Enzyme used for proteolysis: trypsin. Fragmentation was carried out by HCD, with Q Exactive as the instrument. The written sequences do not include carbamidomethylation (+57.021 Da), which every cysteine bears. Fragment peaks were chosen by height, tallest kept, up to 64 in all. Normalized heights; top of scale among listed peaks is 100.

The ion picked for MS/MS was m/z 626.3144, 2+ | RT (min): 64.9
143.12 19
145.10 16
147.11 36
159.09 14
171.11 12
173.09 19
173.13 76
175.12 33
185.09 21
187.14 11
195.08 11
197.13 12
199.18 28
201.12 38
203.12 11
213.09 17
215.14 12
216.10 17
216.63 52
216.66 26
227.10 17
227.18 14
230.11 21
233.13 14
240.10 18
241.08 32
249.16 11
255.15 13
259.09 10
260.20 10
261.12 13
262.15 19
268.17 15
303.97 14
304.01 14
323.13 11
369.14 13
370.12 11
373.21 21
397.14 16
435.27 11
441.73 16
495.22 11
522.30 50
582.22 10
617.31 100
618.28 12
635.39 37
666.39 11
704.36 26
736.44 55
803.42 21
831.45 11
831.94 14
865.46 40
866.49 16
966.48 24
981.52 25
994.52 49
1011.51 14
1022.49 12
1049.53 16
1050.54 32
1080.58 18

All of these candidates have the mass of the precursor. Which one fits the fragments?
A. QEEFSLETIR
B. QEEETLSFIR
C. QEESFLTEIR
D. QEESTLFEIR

The answer is B. Matched b and y ions: 3 for A, 6 for B, 3 for C and 3 for D.

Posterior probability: 0.99
Marked peaks:
175.12 → y1
230.11 → a2
240.10 → b2-18
241.08 → b2-17
369.14 → b3-18
370.12 → b3-17
435.27 → y3
522.30 → y4
617.31 → prec-18^2
635.39 → y5
736.44 → y6
994.52 → y8